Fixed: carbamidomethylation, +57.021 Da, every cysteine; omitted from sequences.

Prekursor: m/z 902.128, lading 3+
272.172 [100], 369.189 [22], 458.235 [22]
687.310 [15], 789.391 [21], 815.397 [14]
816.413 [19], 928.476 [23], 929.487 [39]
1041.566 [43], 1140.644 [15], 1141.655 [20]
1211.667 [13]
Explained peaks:
m/z 272.17: y2
m/z 369.19: b3
m/z 458.24: y4
m/z 687.31: y6
m/z 789.39: b7
m/z 815.40: y7
m/z 928.48: y8
m/z 1041.57: y9
m/z 1140.64: y10
m/z 1141.66: y10 iso1
m/z 1211.67: y11
Call: RPDGSYIKFDENAAVILKNDGEPR (strong, 90%)
Modifications: none | Calculated monoisotopic mass: 2703.3616 Da | Intensity explained: 84% | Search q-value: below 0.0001 | Stretches of unproven order: R1-D3, G4-I7, K8-A13, N19-D20, G21-E22, P23-R24

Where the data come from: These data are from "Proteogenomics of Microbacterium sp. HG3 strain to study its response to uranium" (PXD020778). Taxon: Microbacterium sp. Conditions of this sample: strain: HG3. The proteins had been digested by trypsin. Instrument | Q Exactive HF.